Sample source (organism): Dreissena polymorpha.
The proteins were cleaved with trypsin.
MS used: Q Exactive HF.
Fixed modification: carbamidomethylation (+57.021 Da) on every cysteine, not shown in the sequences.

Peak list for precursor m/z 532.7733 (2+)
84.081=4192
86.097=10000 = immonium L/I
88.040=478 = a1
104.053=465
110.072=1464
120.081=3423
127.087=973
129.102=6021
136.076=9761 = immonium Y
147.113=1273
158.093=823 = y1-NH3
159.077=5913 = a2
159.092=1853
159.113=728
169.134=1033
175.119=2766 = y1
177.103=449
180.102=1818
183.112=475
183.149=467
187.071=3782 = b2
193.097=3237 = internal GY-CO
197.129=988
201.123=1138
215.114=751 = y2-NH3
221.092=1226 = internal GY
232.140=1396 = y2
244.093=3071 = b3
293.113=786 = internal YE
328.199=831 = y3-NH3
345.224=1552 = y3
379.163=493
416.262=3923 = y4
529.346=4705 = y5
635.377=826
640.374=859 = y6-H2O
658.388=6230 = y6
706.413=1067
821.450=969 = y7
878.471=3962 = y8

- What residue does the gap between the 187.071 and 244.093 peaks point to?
  The step is 57.022; glycine (G) has residue mass 57.021 and matches it.

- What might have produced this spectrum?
  DAGYEIALGR
Estimated probability: 99%

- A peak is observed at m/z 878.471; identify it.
  m/z 878.471 is assigned as y8, that is, the last 8 residues (GYEIALGR), charge 1+.

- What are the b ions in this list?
  b2 and b3.

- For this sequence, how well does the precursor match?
  We calculate m/z 532.7722, so the error is +2.1 ppm.